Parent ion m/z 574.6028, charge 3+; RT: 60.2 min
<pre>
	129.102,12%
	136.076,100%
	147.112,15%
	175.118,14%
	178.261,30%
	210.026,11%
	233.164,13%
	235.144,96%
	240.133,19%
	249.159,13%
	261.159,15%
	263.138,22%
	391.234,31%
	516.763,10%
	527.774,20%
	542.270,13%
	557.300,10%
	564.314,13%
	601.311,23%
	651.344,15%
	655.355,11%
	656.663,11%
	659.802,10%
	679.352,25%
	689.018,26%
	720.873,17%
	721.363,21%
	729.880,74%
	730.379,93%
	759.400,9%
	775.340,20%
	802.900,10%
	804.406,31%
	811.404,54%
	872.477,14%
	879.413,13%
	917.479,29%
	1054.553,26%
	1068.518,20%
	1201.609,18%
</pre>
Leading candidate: DKQQDLDEADELFR, probability 90%
Modified residues: none
Calculated monoisotopic mass: 1720.7904 Da
Protein match: 7-alpha-hydroxycholest-4-en-3-one 12-alpha-hydroxylase (Cyp8b1, O88962)
Residues: 190-203
Neutral mass: 1720.787 Da
Identified fragments:
175.118	y(1)
564.314	y(4)
679.352	y(5)
879.413	y(7)
Likely interfering peptide: VYGTVFHINQGNPFK/3 at m/z 574.30, with y(1) 147.112, b(2) 263.138, y(3) 391.234, b(7) 804.406, y(8) 917.479, y(10) 1201.609

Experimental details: The analysed material came from Mus musculus. 80S monosomes isolated; proteins extracted in urea buffer, trypsin digested, desalted on tC18 Sep-Pak; nanoLC (Easy-nLC 1200, PepMap C18 trap and 25 cm analytical column) coupled to Orbitrap Fusion Lumos. The digestion used trypsin. Data were collected with HCD fragmentation on Orbitrap Fusion Lumos.